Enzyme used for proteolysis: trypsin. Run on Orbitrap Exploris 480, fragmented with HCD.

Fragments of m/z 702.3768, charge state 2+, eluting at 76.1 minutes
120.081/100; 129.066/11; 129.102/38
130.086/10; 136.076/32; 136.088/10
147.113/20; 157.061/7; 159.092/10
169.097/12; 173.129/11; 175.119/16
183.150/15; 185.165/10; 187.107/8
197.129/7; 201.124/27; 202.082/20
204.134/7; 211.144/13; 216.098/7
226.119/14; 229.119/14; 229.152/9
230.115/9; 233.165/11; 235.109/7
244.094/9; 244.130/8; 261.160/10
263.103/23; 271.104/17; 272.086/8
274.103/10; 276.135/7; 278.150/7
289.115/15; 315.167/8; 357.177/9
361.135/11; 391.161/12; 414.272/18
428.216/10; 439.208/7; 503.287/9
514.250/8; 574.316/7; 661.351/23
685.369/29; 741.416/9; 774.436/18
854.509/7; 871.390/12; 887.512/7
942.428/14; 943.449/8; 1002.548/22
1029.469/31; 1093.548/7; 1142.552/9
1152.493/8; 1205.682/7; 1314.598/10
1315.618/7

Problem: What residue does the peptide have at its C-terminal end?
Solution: Lysine (K)

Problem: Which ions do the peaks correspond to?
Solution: 129.102 is y(1)-H2O, 130.086 is y(1)-NH3, 147.113 is y(1), 187.107 is y(2)-NH3, 202.082 is b(2), 204.134 is y(2), 216.098 is int SAG, 271.104 is b(3)-H2O, 272.086 is b(3)-NH3, 289.115 is b(3), 315.167 is y(3)-H2O, 357.177 is int GLEG, 503.287 is y(5), 574.316 is y(6), 661.351 is y(7), 774.436 is y(8), 887.512 is y(9), 1002.548 is y(10)

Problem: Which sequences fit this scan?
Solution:
#1 SNSIDLISAGLEGK [0.99]

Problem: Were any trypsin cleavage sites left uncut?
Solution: It has none.

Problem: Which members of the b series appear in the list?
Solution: b2 and b3.

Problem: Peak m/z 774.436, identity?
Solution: m/z 774.436 corresponds to y(8), i.e. the last 8 residues (ISAGLEGK), charge 1+.

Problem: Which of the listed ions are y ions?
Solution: y1, y2, y5, y6, y7, y8, y9 and y10.